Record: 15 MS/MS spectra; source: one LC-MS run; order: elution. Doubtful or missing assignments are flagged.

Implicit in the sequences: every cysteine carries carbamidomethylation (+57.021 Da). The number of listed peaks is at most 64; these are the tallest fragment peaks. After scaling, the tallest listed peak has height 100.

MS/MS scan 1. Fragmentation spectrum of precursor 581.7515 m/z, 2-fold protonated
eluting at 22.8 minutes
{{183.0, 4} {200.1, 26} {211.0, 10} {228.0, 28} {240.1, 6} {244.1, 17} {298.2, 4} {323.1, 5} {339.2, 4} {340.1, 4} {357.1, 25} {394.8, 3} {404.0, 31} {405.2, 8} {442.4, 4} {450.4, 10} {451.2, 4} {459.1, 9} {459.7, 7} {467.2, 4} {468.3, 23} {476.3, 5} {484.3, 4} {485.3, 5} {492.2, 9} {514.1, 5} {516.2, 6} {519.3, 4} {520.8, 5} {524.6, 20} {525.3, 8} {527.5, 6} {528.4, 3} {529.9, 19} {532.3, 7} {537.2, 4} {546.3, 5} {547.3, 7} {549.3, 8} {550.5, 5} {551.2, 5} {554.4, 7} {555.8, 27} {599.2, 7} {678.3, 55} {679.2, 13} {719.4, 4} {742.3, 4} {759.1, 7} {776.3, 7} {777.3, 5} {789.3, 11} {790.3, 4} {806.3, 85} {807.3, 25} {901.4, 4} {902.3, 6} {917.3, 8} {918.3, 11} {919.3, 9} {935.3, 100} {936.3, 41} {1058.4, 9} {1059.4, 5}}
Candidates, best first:
1) NLEQNCCPK [confident]
Precursor error: -1.9 ppm
Labelled peaks: 200.1 a2; 211.0 b2-NH3; 228.0 b2; 244.1 y2; 339.2 b3-H2O; 357.1 b3; 404.0 y3; 405.2 y3 iso1; 459.1 y7-H2O 2+; 467.2 b4-H2O; 468.3 y7 2+ or b4-NH3; 485.3 b4; 524.6 y8 2+; 599.2 b5; 678.3 y5; 679.2 y5 iso1; 742.3 b6-NH3; 759.1 b6; 789.3 y6-NH3; 790.3 y6-NH3 iso1; 806.3 y6; 807.3 y6 iso1; 901.4 b7-H2O; 902.3 b7-NH3; 917.3 y7-H2O; 918.3 y7-NH3; 919.3 b7; 935.3 y7; 936.3 y7 iso1

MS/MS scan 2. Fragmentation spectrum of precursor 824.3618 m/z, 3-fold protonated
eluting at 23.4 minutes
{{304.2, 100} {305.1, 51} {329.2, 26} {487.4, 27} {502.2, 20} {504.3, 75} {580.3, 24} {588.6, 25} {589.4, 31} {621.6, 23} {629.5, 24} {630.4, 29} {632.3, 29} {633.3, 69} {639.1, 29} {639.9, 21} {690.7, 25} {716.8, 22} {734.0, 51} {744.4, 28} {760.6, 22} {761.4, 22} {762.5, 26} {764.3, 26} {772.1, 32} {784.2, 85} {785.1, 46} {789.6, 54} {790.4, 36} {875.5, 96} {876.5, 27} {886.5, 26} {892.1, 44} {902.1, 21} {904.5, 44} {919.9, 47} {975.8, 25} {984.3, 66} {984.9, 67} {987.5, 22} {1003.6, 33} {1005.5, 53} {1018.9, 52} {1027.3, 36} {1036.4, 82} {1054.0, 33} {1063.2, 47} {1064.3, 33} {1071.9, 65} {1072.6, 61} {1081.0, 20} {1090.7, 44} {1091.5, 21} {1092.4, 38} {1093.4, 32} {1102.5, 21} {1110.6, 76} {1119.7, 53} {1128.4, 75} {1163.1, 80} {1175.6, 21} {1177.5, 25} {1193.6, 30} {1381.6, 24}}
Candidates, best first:
1) SQLASDSSQTSTTSSQNQEN[Deamidated]NQK [tentative]
2) SQLASDSSQTSTTSSQNQENN[Deamidated]QK [doubtful]
3) SQLASDSSQTSTTSSQNQENNQ[Deamidated]K [doubtful]
Too few site-determining ions to place the modification firmly.
Labelled peaks, taking the likeliest candidate: 329.2 b3; 487.4 b5; 502.2 y8 2+; 504.3 y4; 588.6 b12-H2O 2+; 589.4 y10 2+; 633.3 y5; 639.1 b13-H2O 2+; 690.7 y12 2+; 734.0 y13 2+; 744.4 y6-NH3; 761.4 y6; 875.5 y7; 876.5 y7 iso1; 886.5 b9-H2O; 892.1 y16 2+; 904.5 b9; 919.9 b18 2+; 987.5 b10-H2O; 1003.6 y8; 1005.5 b10; 1036.4 y19 2+; 1071.9 y20 2+; 1090.7 y9; 1091.5 y9 iso1; 1128.4 y21 2+; 1163.1 b22 2+; 1175.6 b12-H2O; 1177.5 y10; 1193.6 b12; 1381.6 b14

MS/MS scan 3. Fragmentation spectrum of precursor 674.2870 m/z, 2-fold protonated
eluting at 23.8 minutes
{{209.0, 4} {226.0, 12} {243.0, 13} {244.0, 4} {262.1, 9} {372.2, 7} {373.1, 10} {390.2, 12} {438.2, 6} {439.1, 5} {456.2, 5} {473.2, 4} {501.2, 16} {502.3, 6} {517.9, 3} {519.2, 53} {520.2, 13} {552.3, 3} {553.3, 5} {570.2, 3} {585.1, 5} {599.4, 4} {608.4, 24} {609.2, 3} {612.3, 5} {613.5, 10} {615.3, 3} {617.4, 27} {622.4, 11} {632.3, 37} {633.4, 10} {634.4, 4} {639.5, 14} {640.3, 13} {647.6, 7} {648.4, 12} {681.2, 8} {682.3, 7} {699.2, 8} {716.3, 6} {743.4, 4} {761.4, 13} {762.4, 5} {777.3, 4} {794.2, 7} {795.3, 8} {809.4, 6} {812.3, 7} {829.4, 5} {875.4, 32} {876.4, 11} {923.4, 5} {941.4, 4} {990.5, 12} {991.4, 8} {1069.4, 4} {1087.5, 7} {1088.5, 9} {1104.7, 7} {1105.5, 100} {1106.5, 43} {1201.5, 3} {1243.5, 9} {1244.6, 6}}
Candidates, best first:
1) NQN[Deamidated]DNEIEQDK [confident]
Precursor error: +0.6 ppm
Labelled peaks: 226.0 b2-NH3; 243.0 b2; 262.1 y2; 373.1 y3-NH3; 390.2 y3; 438.2 y7 2+; 456.2 b4-NH3; 473.2 b4; 501.2 y4-H2O; 519.2 y4; 520.2 y4 iso1; 553.3 y9 2+; 570.2 b5-NH3; 608.4 y10-H2O 2+; 615.3 y5-NH3; 617.4 y10 2+; 632.3 y5; 633.4 y5 iso1; 699.2 b6-NH3; 716.3 b6; 743.4 y6-H2O; 761.4 y6; 762.4 y6 iso1; 812.3 b7-NH3; 829.4 b7; 875.4 y7; 876.4 y7 iso1; 941.4 b8-NH3; 990.5 y8; 991.4 y8 iso1; 1069.4 b9-NH3; 1087.5 y9-H2O; 1088.5 y9-NH3; 1105.5 y9; 1106.5 y9 iso1; 1201.5 b10

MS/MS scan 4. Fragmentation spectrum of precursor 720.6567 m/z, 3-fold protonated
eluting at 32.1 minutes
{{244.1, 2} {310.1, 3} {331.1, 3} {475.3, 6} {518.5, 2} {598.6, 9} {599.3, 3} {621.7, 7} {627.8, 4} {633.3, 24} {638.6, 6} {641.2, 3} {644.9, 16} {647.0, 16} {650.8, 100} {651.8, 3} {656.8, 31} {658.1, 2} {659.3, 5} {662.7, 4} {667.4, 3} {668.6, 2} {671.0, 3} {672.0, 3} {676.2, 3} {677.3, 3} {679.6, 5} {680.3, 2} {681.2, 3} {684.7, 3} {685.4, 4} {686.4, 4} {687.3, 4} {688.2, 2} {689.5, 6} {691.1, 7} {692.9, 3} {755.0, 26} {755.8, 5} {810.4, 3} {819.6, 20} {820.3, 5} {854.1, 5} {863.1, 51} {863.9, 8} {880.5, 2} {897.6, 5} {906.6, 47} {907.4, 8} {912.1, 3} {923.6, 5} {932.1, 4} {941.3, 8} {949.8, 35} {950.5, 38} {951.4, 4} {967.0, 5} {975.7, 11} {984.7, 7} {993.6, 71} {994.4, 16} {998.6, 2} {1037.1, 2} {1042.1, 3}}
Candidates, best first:
1) SSSSSSETDTNKPENAVEYK [fairly confident]
Precursor error: -0.9 ppm
Labelled peaks: 244.1 b3-H2O; 310.1 y2; 331.1 b4-H2O; 647.0 y11 2+; 755.0 y13 2+; 819.6 y14 2+; 863.1 y15 2+; 906.6 y16 2+; 949.8 y17 2+ or y8; 993.6 y18 2+; 1037.1 y19 2+

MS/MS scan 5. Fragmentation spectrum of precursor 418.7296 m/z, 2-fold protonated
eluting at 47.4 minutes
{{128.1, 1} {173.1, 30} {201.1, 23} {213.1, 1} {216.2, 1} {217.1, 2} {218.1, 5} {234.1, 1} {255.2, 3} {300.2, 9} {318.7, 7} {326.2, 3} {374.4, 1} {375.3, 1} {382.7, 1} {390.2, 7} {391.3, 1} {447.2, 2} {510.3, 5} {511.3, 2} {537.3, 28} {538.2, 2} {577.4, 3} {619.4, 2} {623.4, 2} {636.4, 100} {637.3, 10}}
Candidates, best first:
1) SIVFGDAK [confident]
Precursor error: +0.8 ppm
Labelled peaks: 173.1 a2; 201.1 b2; 218.1 y2; 300.2 b3; 318.7 y6 2+; 390.2 y4; 391.3 y4 iso1; 447.2 b4; 537.3 y5; 538.2 y5 iso1; 636.4 y6; 637.3 y6 iso1

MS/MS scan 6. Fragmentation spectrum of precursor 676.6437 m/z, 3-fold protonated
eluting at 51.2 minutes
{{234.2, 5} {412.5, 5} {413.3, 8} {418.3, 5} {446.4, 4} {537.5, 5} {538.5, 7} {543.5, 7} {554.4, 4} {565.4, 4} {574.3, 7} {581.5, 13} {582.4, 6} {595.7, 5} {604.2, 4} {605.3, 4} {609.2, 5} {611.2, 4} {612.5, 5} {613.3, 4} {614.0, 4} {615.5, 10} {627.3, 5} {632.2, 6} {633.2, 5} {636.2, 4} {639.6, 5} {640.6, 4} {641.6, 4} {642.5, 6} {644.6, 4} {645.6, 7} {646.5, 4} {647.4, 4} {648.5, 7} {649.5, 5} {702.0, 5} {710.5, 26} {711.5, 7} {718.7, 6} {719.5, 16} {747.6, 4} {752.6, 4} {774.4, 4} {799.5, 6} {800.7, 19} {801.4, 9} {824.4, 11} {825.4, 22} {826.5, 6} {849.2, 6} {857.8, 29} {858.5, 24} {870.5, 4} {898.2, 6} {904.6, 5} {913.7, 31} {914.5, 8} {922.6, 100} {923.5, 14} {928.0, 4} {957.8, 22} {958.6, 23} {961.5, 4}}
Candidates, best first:
1) LAENYQFSSYPN[Deamidated]QHNSK [tentative]
2) LAENYQFSSYPNQHN[Deamidated]SK [doubtful]
3) LAEN[Deamidated]YQFSSYPNQHNSK [doubtful]
4) LAENYQ[Deamidated]FSSYPNQHNSK [doubtful]
Too few site-determining ions to place the modification firmly.
Labelled peaks, taking the likeliest candidate: 234.2 y2; 413.3 y7 2+; 574.3 b5-NH3; 581.5 y10 2+; 615.5 y15 3+; 719.5 y12 2+ or b6; 800.7 y13 2+; 825.4 y7; 826.5 y7 iso1; 857.8 y14 2+; 913.7 y15-H2O 2+; 922.6 y15 2+; 957.8 y16 2+

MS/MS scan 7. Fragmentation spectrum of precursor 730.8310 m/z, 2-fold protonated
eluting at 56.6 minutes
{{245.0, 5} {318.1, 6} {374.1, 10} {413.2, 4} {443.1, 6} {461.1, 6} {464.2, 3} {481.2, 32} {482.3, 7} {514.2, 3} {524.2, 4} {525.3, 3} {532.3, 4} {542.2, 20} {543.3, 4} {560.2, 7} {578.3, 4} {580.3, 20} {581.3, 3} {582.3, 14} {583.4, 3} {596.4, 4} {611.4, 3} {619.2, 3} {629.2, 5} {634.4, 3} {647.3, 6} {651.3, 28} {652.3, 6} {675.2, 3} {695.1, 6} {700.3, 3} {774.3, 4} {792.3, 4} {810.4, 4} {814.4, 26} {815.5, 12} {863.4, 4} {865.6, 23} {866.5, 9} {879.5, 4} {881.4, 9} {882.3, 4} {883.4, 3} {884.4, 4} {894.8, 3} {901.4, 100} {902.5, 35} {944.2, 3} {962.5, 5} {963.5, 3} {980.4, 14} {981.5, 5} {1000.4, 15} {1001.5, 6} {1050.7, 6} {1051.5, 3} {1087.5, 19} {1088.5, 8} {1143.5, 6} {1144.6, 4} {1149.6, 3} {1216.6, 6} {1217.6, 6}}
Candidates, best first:
1) N[Deamidated]EESVSYAVYGNK [confident]
Precursor error: +0.5 ppm
Labelled peaks: 245.0 b2; 318.1 y3; 374.1 b3; 443.1 b4-H2O; 461.1 b4; 464.2 y4-NH3; 481.2 y4; 482.3 y4 iso1; 532.3 a5; 542.2 b5-H2O; 560.2 b5; 580.3 y5; 581.3 y5 iso1; 629.2 b6-H2O; 647.3 b6; 651.3 y6; 652.3 y6 iso1; 792.3 b7-H2O; 810.4 b7; 814.4 y7; 815.5 y7 iso1; 863.4 b8-H2O; 881.4 b8; 882.3 b8 iso1; 884.4 y8-NH3; 901.4 y8; 902.5 y8 iso1; 962.5 b9-H2O; 980.4 b9; 981.5 b9 iso1; 1000.4 y9; 1001.5 y9 iso1; 1087.5 y10; 1088.5 y10 iso1; 1143.5 b10; 1144.6 b10 iso1; 1216.6 y11

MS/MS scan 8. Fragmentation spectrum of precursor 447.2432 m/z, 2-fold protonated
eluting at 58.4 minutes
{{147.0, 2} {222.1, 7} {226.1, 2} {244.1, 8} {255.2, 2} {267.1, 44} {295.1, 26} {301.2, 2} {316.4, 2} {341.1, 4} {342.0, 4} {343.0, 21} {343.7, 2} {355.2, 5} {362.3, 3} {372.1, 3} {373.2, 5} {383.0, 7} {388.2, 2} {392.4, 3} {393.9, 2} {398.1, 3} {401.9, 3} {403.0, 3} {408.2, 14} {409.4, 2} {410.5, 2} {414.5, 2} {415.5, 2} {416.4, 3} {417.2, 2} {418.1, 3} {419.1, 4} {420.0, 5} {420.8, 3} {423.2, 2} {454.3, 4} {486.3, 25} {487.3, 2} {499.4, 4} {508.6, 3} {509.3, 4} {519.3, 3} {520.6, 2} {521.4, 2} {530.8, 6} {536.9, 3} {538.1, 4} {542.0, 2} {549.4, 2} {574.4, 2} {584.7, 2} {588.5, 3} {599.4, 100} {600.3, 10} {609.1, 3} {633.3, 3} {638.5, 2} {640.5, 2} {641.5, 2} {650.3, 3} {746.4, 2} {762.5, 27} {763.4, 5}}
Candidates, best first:
1) MYLIEPK [leaning]
2) MYLELPK [doubtful]
Different peptides fit this precursor.
Labelled peaks, taking the likeliest candidate: 226.1 y2-H2O; 244.1 y2; 267.1 a2; 295.1 b2; 355.2 y3-H2O; 373.2 y3; 408.2 b3; 409.4 b3 iso1; 486.3 y4; 487.3 y4 iso1; 521.4 b4; 599.4 y5; 600.3 y5 iso1; 650.3 b5; 762.5 y6; 763.4 y6 iso1

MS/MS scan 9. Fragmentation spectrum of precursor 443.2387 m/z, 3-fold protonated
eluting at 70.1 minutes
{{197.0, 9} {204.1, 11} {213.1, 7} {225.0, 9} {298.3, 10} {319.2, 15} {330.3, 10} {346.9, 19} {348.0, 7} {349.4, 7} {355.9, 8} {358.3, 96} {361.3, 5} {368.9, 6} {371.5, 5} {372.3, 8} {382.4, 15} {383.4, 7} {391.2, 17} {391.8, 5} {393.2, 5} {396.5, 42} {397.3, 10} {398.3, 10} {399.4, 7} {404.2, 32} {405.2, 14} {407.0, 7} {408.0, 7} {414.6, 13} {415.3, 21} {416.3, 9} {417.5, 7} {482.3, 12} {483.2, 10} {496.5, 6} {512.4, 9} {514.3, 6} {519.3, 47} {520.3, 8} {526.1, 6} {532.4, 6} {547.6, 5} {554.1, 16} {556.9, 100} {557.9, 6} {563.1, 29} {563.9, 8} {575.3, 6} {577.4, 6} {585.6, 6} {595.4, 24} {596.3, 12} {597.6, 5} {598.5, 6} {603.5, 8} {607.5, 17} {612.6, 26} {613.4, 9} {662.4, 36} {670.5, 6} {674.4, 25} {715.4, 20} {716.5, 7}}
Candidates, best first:
1) NTFHLPVSIN[Deamidated]GK [confident]
Precursor error: +0.8 ppm
Labelled peaks: 204.1 y2; 319.2 y3; 346.9 b6-H2O 2+; 355.9 b6 2+; 358.3 y7 2+; 396.5 b7-H2O 2+; 482.3 b4-H2O; 519.3 y5; 520.3 y5 iso1; 556.9 y10 2+; 563.1 b10 2+; 595.4 b5-H2O; 596.3 b5-H2O iso1; 607.5 y11 2+; 715.4 y7; 716.5 y7 iso1

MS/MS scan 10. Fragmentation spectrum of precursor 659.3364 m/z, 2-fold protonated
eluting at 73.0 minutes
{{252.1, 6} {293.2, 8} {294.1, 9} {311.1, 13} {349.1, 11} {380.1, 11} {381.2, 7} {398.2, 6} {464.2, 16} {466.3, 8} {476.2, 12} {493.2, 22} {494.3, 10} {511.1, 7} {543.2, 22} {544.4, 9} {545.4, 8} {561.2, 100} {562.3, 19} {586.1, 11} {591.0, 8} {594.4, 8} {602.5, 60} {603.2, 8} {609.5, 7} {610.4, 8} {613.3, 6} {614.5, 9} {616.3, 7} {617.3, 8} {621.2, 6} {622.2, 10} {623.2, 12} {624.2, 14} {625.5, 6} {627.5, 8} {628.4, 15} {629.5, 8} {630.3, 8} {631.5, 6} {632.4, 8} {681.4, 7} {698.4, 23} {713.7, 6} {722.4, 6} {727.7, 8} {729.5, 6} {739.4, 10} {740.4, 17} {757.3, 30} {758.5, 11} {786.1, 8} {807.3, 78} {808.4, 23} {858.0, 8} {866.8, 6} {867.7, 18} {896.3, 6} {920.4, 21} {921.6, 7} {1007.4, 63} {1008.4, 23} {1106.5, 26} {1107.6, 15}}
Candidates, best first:
1) NPVSLFVPN[Deamidated]SDK [fairly confident]
Precursor error: -2.3 ppm
Labelled peaks: 293.2 b3-H2O; 294.1 b3-NH3; 311.1 b3; 349.1 y3; 380.1 b4-H2O; 398.2 b4; 464.2 y4; 493.2 b5-H2O; 543.2 y5-H2O; 544.4 y5-H2O iso1; 561.2 y5; 562.3 y5 iso1; 602.5 y11 2+; 630.3 a6; 729.5 a7; 739.4 b7-H2O; 740.4 b7-NH3; 757.3 b7; 758.5 b7 iso1; 807.3 y7; 808.4 y7 iso1; 920.4 y8; 921.6 y8 iso1; 1007.4 y9; 1008.4 y9 iso1; 1106.5 y10; 1107.6 y10 iso1

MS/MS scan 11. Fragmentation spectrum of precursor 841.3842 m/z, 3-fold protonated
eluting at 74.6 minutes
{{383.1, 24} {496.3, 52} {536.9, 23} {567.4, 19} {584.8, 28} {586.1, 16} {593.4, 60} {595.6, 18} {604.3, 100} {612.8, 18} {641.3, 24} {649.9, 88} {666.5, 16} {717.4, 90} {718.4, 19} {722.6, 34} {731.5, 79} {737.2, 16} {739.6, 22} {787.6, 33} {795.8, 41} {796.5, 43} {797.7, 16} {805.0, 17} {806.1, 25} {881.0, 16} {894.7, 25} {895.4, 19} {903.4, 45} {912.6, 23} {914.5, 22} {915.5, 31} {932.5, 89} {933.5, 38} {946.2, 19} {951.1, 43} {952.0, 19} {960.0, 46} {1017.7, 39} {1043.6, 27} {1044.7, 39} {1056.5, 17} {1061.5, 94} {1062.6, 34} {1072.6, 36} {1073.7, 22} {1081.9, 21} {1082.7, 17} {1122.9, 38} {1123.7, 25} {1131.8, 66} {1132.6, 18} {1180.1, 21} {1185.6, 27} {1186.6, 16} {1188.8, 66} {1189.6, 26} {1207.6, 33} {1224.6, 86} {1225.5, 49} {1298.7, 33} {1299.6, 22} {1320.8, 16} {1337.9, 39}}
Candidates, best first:
1) FHQPNCGACILYENTIDEVNK [confident]
Precursor error: -2.3 ppm
Labelled peaks: 536.9 b9 2+; 593.4 b10 2+; 604.3 y5; 612.8 y10 2+; 649.9 b11 2+; 717.4 y6; 718.4 y6 iso1; 731.5 b12 2+; 795.8 b13 2+; 806.1 y13 2+; 903.4 b15 2+; 914.5 y8-H2O; 932.5 y8; 933.5 y8 iso1; 960.0 b16 2+; 1017.7 b17 2+; 1043.6 y9-H2O; 1061.5 y9; 1062.6 y9 iso1; 1081.9 b18 2+; 1131.8 b19 2+; 1185.6 b10; 1186.6 b10 iso1; 1188.8 b20 2+; 1224.6 y10; 1225.5 y10 iso1; 1298.7 b11; 1299.6 b11 iso1

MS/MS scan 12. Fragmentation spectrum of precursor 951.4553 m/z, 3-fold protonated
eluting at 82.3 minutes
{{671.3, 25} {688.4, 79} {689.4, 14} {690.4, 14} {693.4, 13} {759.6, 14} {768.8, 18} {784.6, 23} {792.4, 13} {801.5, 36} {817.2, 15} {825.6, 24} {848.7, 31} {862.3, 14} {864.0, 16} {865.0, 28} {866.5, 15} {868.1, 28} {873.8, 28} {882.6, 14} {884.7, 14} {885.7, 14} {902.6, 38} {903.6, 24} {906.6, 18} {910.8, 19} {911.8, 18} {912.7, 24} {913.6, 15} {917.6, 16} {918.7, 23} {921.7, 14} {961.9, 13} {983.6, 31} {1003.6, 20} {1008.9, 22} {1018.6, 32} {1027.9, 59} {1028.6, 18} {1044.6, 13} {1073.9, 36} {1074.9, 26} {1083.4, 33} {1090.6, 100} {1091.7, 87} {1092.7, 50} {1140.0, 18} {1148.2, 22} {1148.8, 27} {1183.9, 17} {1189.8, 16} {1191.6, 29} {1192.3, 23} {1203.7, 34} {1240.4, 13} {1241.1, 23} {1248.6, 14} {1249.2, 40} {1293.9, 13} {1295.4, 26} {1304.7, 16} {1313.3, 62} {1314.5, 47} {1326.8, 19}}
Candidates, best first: no peptide assigned

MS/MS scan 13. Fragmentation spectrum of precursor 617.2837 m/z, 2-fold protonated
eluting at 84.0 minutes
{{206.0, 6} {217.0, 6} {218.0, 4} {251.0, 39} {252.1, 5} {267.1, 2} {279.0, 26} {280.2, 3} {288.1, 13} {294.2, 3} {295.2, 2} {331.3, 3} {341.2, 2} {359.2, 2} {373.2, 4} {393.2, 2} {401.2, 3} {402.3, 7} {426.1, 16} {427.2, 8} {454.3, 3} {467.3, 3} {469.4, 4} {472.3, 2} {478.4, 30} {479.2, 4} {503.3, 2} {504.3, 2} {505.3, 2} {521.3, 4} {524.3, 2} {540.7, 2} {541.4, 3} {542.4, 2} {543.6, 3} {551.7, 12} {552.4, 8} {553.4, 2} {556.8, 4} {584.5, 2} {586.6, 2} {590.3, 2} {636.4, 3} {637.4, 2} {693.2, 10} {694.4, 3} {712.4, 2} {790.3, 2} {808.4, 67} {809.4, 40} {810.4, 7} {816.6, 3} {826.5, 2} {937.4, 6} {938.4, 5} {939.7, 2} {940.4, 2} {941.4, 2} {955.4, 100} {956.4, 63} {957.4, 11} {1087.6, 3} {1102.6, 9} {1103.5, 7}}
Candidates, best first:
1) MFFN[Deamidated]GDQVFK [confident]
Precursor error: -0.6 ppm
Labelled peaks: 251.0 a2; 279.0 b2; 294.2 y2; 393.2 y3; 426.1 b3; 478.4 y8 2+; 503.3 y4-H2O; 521.3 y4; 524.3 b4-NH3; 551.7 y9 2+; 636.4 y5; 693.2 y6; 694.4 y6 iso1; 790.3 y7-H2O; 808.4 y7; 809.4 y7 iso1; 937.4 y8-H2O; 955.4 y8; 956.4 y8 iso1; 1087.6 b9; 1102.6 y9; 1103.5 y9 iso1

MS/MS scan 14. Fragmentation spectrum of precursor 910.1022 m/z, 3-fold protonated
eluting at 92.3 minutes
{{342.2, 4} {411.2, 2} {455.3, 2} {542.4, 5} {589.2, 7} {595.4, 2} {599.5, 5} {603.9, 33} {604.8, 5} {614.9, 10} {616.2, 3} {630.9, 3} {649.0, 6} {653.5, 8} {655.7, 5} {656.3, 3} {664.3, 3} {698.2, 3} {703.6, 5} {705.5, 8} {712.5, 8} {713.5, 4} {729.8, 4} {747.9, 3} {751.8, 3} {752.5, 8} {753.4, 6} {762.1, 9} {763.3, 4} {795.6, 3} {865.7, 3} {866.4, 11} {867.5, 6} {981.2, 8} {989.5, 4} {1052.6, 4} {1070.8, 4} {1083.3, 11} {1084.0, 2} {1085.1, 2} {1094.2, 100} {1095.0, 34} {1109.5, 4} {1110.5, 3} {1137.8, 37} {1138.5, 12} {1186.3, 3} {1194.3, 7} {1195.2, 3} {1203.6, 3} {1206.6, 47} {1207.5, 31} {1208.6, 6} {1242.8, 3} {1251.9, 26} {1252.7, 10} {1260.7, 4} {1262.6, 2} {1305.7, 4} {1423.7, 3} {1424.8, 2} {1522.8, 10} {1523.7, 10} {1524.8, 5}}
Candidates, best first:
1) IIDLSPEGENAVYVPGWNYGTAGQR with a sodium ion in place of a proton (+21.982 Da); the site is not settled [fairly confident]
Labelled peaks: 455.3 b4; 542.4 b5; 603.9 y11 2+; 630.9 b12 2+; 653.5 y12 2+; 712.5 b13 2+; 752.5 y7; 762.1 b14 2+; 866.4 y8; 867.5 y8 iso1; 981.2 y18 2+; 1052.6 y9; 1094.2 y20 2+; 1109.5 y10; 1110.5 y10 iso1; 1137.8 y21 2+; 1206.6 y11; 1207.5 y11 iso1; 1251.9 y23 2+; 1260.7 b12; 1305.7 y12; 1423.7 b13; 1424.8 b13 iso1; 1522.8 b14; 1523.7 b14 iso1

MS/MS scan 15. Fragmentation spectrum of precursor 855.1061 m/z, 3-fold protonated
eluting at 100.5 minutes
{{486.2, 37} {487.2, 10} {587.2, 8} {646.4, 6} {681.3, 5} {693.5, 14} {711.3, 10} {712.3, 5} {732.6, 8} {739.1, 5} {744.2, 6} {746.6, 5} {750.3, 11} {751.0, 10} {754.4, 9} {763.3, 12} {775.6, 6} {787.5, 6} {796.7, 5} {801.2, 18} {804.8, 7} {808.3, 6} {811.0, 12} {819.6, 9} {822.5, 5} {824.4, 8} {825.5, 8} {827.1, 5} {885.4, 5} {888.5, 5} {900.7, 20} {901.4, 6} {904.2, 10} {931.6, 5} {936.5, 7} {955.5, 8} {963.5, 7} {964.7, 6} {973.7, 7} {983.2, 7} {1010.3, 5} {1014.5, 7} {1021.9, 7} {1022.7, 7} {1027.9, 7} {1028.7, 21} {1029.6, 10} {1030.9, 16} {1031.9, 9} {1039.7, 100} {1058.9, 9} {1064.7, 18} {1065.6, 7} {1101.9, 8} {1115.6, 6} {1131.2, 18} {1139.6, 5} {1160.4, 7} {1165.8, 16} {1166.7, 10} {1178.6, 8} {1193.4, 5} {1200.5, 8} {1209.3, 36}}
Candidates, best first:
1) SASALDFASLTNPSFVNQNIPEIK [fairly confident]
Precursor error: -0.0 ppm
Labelled peaks: 486.2 y4; 487.2 y4 iso1; 693.5 y12 2+; 750.3 y13 2+; 763.3 b8; 801.2 y14 2+; 824.4 y7-NH3; 936.5 y17 2+; 955.5 y8; 963.5 b10; 983.2 b19 2+; 1010.3 y18 2+; 1039.7 b20 2+; 1064.7 b11; 1065.6 b11 iso1; 1178.6 b12; 1209.3 b23 2+

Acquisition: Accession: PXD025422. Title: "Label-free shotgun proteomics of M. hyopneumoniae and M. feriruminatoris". Organisms in this study: Mesomycoplasma hyopneumoniae 232 and Mycoplasma feriruminatoris. The sample: strain: 232; material: cells; medium: Hayflick medium without glucose with 0.5% sodium pyruvate; time: 48 h growth. Enzyme used for proteolysis: trypsin. The instrument in this experiment was LTQ Orbitrap Velos; ions were fragmented by CID. Fragment m/z values are accurate only to about 0.5.